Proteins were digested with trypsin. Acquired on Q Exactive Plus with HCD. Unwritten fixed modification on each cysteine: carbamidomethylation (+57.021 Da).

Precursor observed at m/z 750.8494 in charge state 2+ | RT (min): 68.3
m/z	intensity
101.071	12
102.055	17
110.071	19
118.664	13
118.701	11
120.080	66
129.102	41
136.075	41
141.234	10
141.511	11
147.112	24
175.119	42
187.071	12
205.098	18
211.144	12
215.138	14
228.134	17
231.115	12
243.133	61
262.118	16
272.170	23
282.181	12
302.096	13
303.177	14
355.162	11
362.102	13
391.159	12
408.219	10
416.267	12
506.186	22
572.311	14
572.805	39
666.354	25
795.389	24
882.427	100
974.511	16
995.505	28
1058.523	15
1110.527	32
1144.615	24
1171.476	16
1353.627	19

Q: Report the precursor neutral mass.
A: Result 1499.684 Da; calc: (m/z − 1.00728) × 2.

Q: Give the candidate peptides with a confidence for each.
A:
1. FGGEDLSESYIQR [0.99]

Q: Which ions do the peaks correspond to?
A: 175.12 y1 | 303.18 y2 | 416.27 y3 | 666.35 y5 | 795.39 y6 | 882.43 y7 | 995.51 y8 | 1110.53 y9 | 1353.63 y12 | 205.10 b2 | 262.12 b3 | 391.16 b4 | 506.19 b5 | 187.07 GE internal | 302.10 GED internal | 101.07 imm. Q | 102.06 imm. E | 120.08 imm. F | 136.08 imm. Y

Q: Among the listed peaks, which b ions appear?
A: b2, b3, b4 and b5.

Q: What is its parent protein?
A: TauD/TfdA-like domain-containing protein (AXG93_815s1170, A0A176W2M6), residues 178 to 190.

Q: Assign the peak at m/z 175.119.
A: That's y1 at m/z 175.119, in other words the last residue (R), charge 1+.